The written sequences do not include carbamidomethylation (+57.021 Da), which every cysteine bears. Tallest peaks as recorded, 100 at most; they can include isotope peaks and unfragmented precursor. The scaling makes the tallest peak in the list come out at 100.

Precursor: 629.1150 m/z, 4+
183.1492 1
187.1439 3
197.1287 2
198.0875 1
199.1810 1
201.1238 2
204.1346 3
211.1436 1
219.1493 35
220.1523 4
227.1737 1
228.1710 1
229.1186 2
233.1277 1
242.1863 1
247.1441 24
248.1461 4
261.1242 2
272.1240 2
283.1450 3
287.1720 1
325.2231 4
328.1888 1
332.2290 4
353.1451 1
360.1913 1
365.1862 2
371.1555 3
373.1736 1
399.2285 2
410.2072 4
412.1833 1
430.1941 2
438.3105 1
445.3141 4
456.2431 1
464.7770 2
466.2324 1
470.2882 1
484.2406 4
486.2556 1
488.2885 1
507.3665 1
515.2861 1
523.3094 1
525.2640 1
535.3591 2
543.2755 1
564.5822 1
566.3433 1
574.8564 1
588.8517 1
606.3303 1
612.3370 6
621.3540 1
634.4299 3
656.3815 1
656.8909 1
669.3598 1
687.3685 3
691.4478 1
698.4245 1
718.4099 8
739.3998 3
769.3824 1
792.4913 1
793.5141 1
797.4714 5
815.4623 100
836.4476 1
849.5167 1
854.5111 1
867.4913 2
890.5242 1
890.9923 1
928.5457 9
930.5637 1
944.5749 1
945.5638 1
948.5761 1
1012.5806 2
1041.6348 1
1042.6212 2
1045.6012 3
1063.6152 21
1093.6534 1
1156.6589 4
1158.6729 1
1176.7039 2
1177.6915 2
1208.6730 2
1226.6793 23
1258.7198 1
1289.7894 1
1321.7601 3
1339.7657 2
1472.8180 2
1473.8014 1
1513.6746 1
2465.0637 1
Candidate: VFYPVKPIVGTGVDILPGSELKGK (very likely)
Theoretical neutral mass: 2512.4305 Da
Error: +0.2 ppm
Share of listed intensity explained: 71%
Backbone bonds with an ion: 12 of 23
Neutral mass: 2512.431 Da
Order taken from the database: V1-F2, P4-V5, K6-G12, G18-E20, G23-K24
Labelled peaks:
  183.1492 internal PI-CO
  197.1287 internal PV
  199.1810 internal IL-CO
  201.1238 internal DI-CO
  204.1346 y2
  211.1436 internal PI
  219.1493 a2
  220.1523 a2 M+1
  227.1737 internal IL
  228.1710 internal VK
  229.1186 internal DI
  233.1277 internal YP-CO
  242.1863 internal LK
  247.1441 b2
  248.1461 b2 M+1
  261.1242 internal YP
  272.1240 internal GVD
  325.2231 internal PVK
  328.1888 internal VDI
  332.2290 y3
  360.1913 internal YPV
  371.1555 internal PGSE
  373.1736 internal TGVD
  399.2285 y8-H2O++
  410.2072 b3
  438.3105 internal VKPI
  445.3141 y4
  464.7770 y9++
  484.2406 internal PGSEL
  488.2885 internal YPVK
  535.3591 internal PVKPI
  606.3303 b5
  612.3370 internal PGSELK
  621.3540 b12-NH3++
  634.4299 internal PVKPIV
  718.4099 y7
  815.4623 y8
  928.5457 y9
  945.5638 y19-H2O++
  1041.6348 y10
  1156.6589 y11
  1258.7198 b12
  1339.7657 b13-H2O
  1472.8180 b14

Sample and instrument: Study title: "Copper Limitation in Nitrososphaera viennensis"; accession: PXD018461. The sample derives from Nitrososphaera viennensis EN76. Sample conditions: strain: EN76; material: cells; treatment: copper limitation (TETA chelator); time: 13 days; extract: TRIzol protein extract. The proteins underwent trypsin digestion. Instrument used: Q Exactive Plus. The peak lists were processed by MaxQuant, which moves fragments of known charge to their 1+ m/z.